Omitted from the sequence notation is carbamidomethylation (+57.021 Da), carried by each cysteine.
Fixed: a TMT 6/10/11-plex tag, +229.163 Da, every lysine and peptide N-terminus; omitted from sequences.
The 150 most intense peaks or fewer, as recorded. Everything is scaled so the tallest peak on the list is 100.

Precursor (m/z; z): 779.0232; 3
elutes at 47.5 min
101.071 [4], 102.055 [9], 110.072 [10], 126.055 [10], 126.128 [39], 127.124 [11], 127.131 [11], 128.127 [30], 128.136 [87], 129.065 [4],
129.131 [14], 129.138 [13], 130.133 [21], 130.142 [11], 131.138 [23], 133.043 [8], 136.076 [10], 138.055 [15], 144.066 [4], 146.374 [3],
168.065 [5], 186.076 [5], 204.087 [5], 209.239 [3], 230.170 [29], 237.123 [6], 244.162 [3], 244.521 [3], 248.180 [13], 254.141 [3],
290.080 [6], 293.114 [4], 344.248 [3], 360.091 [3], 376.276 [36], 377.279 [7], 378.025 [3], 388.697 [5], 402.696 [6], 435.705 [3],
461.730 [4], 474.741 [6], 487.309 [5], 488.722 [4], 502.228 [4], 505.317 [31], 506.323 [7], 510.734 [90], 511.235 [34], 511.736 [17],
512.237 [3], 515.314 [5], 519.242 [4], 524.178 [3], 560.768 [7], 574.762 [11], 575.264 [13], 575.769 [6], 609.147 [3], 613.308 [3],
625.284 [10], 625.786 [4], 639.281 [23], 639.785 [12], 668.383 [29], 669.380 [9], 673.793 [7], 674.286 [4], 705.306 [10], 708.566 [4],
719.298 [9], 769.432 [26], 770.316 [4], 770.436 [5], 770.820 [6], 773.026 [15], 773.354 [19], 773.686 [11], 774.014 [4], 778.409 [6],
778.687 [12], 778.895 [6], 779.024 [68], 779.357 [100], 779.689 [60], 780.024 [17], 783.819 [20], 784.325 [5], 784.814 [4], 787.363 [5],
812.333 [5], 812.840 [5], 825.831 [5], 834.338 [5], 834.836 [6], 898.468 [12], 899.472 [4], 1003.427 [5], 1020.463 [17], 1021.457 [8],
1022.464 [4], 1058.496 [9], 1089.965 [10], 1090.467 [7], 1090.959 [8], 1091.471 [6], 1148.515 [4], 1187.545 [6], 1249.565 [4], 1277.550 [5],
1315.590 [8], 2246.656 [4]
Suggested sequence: RECETDQECETYEK (confidence 0.99)
Modified residues: only the fixed ones | Formula: C89[13C]8H153N23[15N]2O37S2 | Calculated mass: 2334.0510 Da | Mass error: -1.4 ppm | Cleavages seen: 10 of 13 | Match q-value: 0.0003 | Organism: Canis lupus | Order not fixed by the main ion series: R1-E2, C3-E4, T5-D6
Peak labels: 101.071 is imm. Q, 102.055 is imm. E, 126.128 is reporter ion, 127.124 is reporter ion, 127.131 is reporter ion, 128.127 is reporter ion, 128.136 is reporter ion, 129.131 is reporter ion, 129.138 is reporter ion, 130.133 is reporter ion, 130.142 is reporter ion, 131.138 is reporter ion, 133.043 is imm. C(cam), 136.076 is imm. Y, 230.170 is cleaved tag, 290.080 is internal EC, 293.114 is internal YE, 376.276 is y1, 377.279 is y1 M+1, 402.696 is b4++, 487.309 is y2-H2O, 502.228 is b6-NH3++, 505.317 is y2, 506.323 is y2 M+1, 510.734 is b6++, 511.235 is b6++ M+1, 511.736 is b6++ M+2, 512.237 is b6++ M+3, 515.314 is b2, 574.762 is b7++, 575.264 is b7++ M+1, 575.769 is b7++ M+2, 639.281 is b8++, 639.785 is b8++ M+1, 668.383 is y3, 669.380 is y3 M+1, 719.298 is b9++, 769.432 is y4, 770.436 is y4 M+1, 773.026 is precursor-H2O+++, 773.354 is precursor-H2O+++ M+1, 773.686 is precursor-H2O+++ M+2, 774.014 is precursor-H2O+++ M+3, 779.024 is precursor+++, 779.357 is precursor+++ M+1, 779.689 is precursor+++ M+2, 780.024 is precursor+++ M+3, 783.819 is b10++, 784.325 is b10++ M+1, 787.363 is b4-NH3, 825.831 is b11-NH3++, 834.338 is b11++, 834.836 is b11++ M+1, 898.468 is y5, 899.472 is y5 M+1, 1003.427 is b6-NH3, 1020.463 is b6, 1021.457 is b6 M+1, 1022.464 is b6 M+2, 1058.496 is y6, 1148.515 is b7, 1187.545 is y7, 1249.565 is a8, 1277.550 is b8, 1315.590 is y8

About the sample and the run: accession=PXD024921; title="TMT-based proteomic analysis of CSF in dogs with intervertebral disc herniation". Organism: Canis lupus familiaris. The study profiles cerebrospinal fluid proteins in dogs with intervertebral disc herniation and in healthy control dogs, to find disease-related proteins and pathways. Nine affected and six healthy dogs were labelled with TMT 10-plex across two multiplexed experiments, each including a pooled internal standard. Metabolomics was done separately. Recorded for this sample: material: cerebrospinal fluid; multiplexed groups: intervertebral disc herniation and healthy control, with pooled internal standard. enzyme=trypsin. The instrument in this experiment was Q Exactive Plus.